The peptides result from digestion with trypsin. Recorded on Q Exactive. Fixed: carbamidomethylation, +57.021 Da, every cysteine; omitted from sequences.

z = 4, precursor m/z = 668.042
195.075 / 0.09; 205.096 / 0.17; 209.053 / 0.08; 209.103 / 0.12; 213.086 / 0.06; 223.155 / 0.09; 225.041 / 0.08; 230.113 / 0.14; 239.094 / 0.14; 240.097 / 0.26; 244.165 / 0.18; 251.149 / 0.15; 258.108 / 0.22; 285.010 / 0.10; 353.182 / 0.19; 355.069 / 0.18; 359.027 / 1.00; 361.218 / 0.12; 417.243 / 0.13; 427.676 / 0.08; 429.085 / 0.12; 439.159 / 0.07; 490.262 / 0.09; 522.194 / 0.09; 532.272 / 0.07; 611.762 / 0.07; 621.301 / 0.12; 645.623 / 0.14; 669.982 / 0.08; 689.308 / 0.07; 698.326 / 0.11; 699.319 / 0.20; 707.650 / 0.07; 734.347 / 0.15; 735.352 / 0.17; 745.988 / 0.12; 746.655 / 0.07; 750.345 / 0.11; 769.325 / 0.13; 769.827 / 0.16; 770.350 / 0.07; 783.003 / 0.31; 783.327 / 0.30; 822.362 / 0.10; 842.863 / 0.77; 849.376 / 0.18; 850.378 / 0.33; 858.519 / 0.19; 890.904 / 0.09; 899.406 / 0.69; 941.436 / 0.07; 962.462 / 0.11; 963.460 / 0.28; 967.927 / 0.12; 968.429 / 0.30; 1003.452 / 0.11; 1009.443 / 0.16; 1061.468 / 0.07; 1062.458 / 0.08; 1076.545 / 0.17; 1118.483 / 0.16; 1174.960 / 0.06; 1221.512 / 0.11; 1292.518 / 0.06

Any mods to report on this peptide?
No, none to report.

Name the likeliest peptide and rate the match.
GFTQDDAHLFCRPDQMEMEVSR (confident)

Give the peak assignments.
361.218 [y3] | 490.262 [y4] | 621.301 [y5] | 750.345 [y6] | 1009.443 [y8] | 1221.512 [y10] | 689.308 [y11²⁺] | 769.325 [y12²⁺] | 842.863 [y13²⁺] | 899.406 [y14²⁺] | 967.927 [y15²⁺] | 645.623 [y15³⁺] | 1003.452 [y16²⁺] | 707.650 [y17³⁺] | 1118.483 [y18²⁺] | 745.988 [y18³⁺] | 822.362 [y20³⁺] | 205.096 [b2] | 1292.518 [b11] | 890.904 [y14-NH3²⁺] | 427.676 [b8-H2O²⁺] | 439.159 [int(DDAH)] | 769.827 [y12²⁺ isotope]